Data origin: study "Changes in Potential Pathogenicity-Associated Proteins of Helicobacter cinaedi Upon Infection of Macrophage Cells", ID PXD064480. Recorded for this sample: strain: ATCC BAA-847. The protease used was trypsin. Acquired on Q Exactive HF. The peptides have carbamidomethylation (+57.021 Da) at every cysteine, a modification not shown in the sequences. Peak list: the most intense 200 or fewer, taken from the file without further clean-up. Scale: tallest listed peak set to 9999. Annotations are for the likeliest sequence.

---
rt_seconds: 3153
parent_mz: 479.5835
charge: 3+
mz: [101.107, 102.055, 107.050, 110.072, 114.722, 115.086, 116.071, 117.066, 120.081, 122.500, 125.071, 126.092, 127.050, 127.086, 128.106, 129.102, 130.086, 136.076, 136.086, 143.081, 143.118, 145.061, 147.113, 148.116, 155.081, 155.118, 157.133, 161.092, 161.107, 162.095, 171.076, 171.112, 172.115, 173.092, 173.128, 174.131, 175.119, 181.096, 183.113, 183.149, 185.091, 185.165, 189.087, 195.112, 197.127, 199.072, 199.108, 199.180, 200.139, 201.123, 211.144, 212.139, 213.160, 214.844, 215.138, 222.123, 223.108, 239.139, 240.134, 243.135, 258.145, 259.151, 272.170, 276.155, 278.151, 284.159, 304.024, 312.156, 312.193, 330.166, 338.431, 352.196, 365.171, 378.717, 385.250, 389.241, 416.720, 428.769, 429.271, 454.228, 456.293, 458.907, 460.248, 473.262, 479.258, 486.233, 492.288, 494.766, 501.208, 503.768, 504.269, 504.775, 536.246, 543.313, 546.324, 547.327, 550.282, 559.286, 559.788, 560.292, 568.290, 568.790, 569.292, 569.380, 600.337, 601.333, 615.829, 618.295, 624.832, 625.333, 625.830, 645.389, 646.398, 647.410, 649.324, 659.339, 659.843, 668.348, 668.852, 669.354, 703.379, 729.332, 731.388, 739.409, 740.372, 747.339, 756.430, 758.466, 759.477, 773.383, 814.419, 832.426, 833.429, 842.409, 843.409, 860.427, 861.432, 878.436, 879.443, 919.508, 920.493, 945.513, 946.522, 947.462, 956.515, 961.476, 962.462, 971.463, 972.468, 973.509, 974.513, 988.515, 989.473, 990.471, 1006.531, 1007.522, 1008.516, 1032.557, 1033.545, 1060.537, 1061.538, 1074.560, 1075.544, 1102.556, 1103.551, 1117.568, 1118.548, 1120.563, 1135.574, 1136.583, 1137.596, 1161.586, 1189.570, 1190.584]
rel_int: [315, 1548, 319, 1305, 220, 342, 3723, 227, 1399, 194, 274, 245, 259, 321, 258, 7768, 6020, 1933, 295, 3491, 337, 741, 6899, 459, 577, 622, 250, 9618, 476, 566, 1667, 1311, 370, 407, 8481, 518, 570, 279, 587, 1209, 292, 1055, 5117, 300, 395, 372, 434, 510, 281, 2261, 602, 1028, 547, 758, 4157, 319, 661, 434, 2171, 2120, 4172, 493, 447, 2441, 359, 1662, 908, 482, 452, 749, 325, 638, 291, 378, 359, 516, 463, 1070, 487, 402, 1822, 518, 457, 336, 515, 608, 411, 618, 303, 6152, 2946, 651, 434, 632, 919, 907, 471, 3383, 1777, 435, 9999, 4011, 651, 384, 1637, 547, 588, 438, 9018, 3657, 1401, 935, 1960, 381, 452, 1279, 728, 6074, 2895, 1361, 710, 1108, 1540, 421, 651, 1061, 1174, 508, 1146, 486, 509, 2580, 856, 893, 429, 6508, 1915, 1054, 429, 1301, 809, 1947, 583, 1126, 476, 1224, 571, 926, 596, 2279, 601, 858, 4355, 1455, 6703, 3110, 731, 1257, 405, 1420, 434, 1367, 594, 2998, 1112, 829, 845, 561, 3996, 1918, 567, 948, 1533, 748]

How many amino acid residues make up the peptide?
13 residues in total.

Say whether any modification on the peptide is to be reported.
No reportable modification.

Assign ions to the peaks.
147.113: y1 +K; 276.155: y2 +E; 389.241: y3 +L; 543.313: y5 +PG; 600.337: y6 +G; 756.430: y7 +R; 378.717: y7 2+; 460.248: y8 2+ +Y; 1006.531: y9 +S; 503.768: y9 2+; 1135.574: y10 +E; 568.290: y10 2+; 624.832: y11 2+ +L; 668.348: y12 2+ +S; 189.087: b2 +TS; 1161.586: b11; 129.102: y1-H2O; 130.086: y1-NH3; 258.145: y2-H2O; 739.409: y7-NH3; 988.515: y9-H2O; 494.766: y9-H2O 2+; 1117.568: y10-H2O; 1118.548: y10-NH3; 559.286: y10-H2O 2+; 615.829: y11-H2O 2+; 659.339: y12-H2O 2+; 171.076: b2-H2O; 284.159: b3-H2O; 161.092: a2; 127.086: int(GP-CO); 143.118: int(GL-CO); 155.081: int(GP); 171.112: int(GL); 173.128: int(SL-CO); 183.113: int(SL-H2O); 201.123: int(SL); 215.138: int(LE-CO); 243.135: int(LE); 312.156: int(SLE-H2O); 330.166: int(SLE); 536.246: int(ESYR); 101.107: K immonium; 102.055: E immonium; 136.076: Y immonium; 148.116: y1 M+1; 162.095: a2 M+1; 172.115: int(GL) M+1; 174.131: int(SL-CO) M+1; 259.151: y2-H2O M+1; 504.269: y9 2+ M+1; 504.775: y9 2+ M+2; 559.788: y10-H2O 2+ M+1; 560.292: y10-H2O 2+ M+2; 568.790: y10 2+ M+1; 569.292: y10 2+ M+2; 625.333: y11 2+ M+1; 625.830: y11 2+ M+2; 659.843: y12-H2O 2+ M+1; 668.852: y12 2+ M+1; 669.354: y12 2+ M+2; 1136.583: y10 M+1; 1137.596: y10 M+2

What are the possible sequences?
1) TSLESYRGPGLEK - firm

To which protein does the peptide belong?
2-dehydro-3-deoxyphosphooctonate aldolase (kdsA, A0AAI8QG81), residues 49 to 61.

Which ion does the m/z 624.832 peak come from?
m/z 624.832 corresponds to y11 2+, i.e. the last 11 residues (LESYRGPGLEK), charge 2+.

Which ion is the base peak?
The ion observed at m/z 568.290 is y10 2+. It represents the last 10 residues (ESYRGPGLEK), charge 2+.